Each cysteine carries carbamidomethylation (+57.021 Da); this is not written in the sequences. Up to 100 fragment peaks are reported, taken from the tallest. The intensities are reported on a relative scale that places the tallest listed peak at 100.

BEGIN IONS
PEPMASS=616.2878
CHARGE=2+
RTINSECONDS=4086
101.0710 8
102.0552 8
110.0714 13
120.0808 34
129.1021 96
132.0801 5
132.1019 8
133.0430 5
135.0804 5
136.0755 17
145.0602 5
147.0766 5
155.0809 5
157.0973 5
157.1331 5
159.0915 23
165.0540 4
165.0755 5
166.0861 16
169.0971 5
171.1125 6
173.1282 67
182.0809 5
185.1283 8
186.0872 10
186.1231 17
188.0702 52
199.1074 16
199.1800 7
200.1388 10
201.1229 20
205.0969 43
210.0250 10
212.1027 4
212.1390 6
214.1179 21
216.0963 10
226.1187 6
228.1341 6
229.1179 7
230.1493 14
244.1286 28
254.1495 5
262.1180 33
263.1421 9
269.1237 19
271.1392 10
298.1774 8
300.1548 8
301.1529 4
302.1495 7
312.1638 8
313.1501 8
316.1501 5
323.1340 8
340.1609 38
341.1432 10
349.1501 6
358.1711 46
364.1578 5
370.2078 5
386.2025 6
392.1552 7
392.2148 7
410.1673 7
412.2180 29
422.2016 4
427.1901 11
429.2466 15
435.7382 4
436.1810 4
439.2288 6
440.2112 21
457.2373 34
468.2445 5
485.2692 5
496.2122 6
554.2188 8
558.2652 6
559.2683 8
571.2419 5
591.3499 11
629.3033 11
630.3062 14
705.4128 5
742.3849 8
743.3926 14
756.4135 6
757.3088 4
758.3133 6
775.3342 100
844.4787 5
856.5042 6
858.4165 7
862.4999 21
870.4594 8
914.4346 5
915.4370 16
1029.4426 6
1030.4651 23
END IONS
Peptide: SGVNVPGNASSGW
Match probability: 99%
Theoretical neutral mass: 1230.5629 Da; Share of listed intensity explained: 35%; Cleavages seen: 8 of 12; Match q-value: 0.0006; Order not shown by the fragments: S1-G2, P6-A9
Fragment ions:
* 145.0602 = b2
* 159.0915 = immonium W
* 205.0969 = y1
* 226.1187 = b3-H2O
* 244.1286 = b3
* 254.1495 = internal VPG
* 262.1180 = y2
* 269.1237 = internal PGN
* 271.1392 = internal GVN
* 340.1609 = b4-H2O
* 341.1432 = b4-NH3
* 349.1501 = y3
* 358.1711 = b4
* 370.2078 = internal GVNV
* 427.1901 = internal PGNAS
* 429.2466 = a5
* 436.1810 = y4
* 439.2288 = b5-H2O
* 440.2112 = b5-NH3
* 457.2373 = b5
* 758.3133 = y8-NH3
* 775.3342 = y8

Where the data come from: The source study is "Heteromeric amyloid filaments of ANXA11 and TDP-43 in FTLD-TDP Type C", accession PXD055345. Sampled organism(s): Homo sapiens. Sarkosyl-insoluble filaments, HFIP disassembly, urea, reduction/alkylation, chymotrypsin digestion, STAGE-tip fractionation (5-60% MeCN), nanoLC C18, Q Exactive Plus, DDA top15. The protein sample was treated with chymotrypsin for digestion. Spectra from Q Exactive Plus, fragmentation method HCD.